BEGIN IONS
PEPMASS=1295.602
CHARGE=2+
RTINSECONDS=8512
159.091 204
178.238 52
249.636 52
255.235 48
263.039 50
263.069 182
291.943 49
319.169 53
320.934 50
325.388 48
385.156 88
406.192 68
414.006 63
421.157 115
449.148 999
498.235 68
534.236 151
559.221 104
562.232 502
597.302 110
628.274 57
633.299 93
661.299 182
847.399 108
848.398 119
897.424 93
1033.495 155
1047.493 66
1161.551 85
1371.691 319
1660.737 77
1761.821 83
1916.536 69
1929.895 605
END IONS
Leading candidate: M[Oxidation]DWLVPATC[Carbamidomethyl]EPIQSVFFFSGDK
P(correct): 99%
PTMs: oxidation on M1 and carbamidomethylation on C9 | Molecular formula: C119H172N26O35S2 | Calculated mass: 2589.1920 Da | Protein: Vitronectin (VTN, P04004) | Organism: Homo sapiens | Order not shown by the fragments: M1-D2, P6-A7, T8-E10, P11-I12, S14-V15, S19-K22
Assignments: {"159.091": "Imm-W", "263.069": "b_2", "406.192": "y_4", "421.157": "a_3", "449.148": "b_3", "498.235": "b_4-64", "534.236": "a_4", "559.221": "int(PATC[Carbamidomethyl]E)", "562.232": "b_4", "597.302": "b_5-64", "661.299": "b_5", "847.399": "y_7", "1033.495": "y_9", "1161.551": "y_10", "1371.691": "y_12", "1761.821": "y_15", "1929.895": "y_17"}

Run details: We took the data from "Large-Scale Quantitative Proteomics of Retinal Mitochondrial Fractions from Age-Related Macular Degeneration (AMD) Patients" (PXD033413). The specimen is from Homo sapiens. Recorded for this sample: material: retinal pigment epithelium, organelle-enriched fraction; clinical group: no AMD (Minnesota Grading System stage 1). The digesting enzyme was trypsin. The mass spectrometer used for acquisition was Orbitrap Fusion Lumos.